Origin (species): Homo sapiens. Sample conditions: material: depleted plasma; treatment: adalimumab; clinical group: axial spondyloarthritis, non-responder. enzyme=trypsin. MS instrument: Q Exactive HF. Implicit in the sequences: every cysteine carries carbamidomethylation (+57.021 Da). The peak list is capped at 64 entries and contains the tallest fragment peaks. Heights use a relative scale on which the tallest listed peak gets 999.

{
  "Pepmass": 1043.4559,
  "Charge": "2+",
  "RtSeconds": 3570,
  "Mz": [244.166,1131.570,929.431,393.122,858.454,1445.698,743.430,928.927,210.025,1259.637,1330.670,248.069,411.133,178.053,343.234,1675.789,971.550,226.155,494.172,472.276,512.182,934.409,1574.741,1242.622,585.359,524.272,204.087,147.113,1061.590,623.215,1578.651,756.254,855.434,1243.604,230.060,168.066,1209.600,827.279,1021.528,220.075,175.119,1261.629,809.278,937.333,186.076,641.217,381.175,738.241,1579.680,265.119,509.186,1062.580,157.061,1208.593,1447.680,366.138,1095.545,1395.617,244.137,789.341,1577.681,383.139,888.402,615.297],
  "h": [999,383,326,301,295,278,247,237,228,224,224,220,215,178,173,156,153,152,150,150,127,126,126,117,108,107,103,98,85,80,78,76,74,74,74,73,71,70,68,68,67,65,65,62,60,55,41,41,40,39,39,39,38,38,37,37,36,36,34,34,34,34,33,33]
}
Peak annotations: 147.11 = y1, 220.08 = a2, 226.16 = y2-18, 230.06 = b2-18, 244.17 = y2, 248.07 = b2, 265.12 = internal-YT, 343.23 = y3, 383.14 = a3, 393.12 = b3-18, 411.13 = b3, 472.28 = y4, 494.17 = b4-18, 509.19 = internal-YTED, 512.18 = b4, 585.36 = y5, 623.22 = b5-18, 641.22 = b5, 738.24 = b6-18, 743.43 = y7, 756.25 = b6, 809.28 = b7-18, 827.28 = b7, 858.45 = y8, 937.33 = b8-18, 971.55 = y9, 1131.57 = y10, 1259.64 = y11, 1330.67 = y12, 1445.70 = y13, 1574.74 = y14, 1675.79 = y15
ID: CSYTEDAQCIDGTIEVPK [firm]
Share of listed intensity explained: 67% | Protein match: Beta-2-glycoprotein 1 (APOH, P02749) | Taxon: Homo sapiens | Order not shown by the fragments: C1-S2, G12-T13